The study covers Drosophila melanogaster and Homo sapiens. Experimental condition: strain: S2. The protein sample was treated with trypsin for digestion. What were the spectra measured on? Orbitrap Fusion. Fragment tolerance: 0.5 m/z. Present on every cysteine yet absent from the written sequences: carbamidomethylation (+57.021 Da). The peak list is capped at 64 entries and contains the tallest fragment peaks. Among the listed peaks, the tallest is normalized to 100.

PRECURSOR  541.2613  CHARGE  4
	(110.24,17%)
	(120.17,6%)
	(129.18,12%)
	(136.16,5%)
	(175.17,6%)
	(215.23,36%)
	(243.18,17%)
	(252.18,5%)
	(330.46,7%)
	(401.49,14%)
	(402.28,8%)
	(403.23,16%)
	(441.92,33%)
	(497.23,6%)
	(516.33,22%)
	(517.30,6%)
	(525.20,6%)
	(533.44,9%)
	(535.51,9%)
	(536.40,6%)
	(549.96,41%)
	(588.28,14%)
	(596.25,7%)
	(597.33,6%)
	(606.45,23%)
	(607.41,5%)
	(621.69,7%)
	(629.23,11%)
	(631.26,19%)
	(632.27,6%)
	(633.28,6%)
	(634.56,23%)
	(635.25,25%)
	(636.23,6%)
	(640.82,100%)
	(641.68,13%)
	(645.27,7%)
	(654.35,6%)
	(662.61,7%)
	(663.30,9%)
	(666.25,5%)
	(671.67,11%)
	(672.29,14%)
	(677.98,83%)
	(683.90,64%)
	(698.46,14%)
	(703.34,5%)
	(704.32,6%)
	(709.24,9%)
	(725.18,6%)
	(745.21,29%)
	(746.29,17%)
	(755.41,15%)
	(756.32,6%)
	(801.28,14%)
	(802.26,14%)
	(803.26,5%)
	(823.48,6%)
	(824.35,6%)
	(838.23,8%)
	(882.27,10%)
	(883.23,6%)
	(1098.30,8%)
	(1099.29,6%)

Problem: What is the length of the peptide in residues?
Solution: Length: 20 residues.

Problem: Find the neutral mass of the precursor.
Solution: That works out to 2161.016 Da: (m/z − 1.00728) × 4.

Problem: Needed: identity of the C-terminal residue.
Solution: R, that is, arginine.

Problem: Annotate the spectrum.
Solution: 175.17 = y1 +R | 403.23 = y4 +GNG | 631.26 = y6 +DL | 745.21 = y7 +N | 882.27 = y8 +H | 441.92 = y8++ | 698.46 = y13++ | 755.41 = y14++ +N | 588.28 = y16+++ +DH | 683.90 = y19+++ +EGT | 243.18 = b2 +IE | 401.49 = b4 +GT | 838.23 = b8 | 709.24 = b13++ | 215.23 = a2 | 516.33 = y5 or b5 | 549.96 = y10++ or y15+++ | 606.45 = y11++ or b17+++ | 640.82 = b12++ or y18+++ | 663.30 = y12++ or b19+++ | 110.24 = immonium H | 632.27 = y6 isotope | 746.29 = y7 isotope | 883.23 = y8 isotope

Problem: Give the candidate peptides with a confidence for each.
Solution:
1. IEGTDHNAIISEHNDLGNGR, secure, 99%

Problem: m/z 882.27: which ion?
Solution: m/z 882.27 = y8; the last 8 residues (HNDLGNGR), charge 1+.

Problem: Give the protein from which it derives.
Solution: F-actin-capping protein subunit alpha (cpa, Q9W2N0, Drosophila melanogaster), residues 65 to 84.

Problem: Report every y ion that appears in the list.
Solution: y1, y4, y6, y7, y8, y13, y14, y16 and y19.

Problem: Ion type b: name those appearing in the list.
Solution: b2, b4, b8 and b13.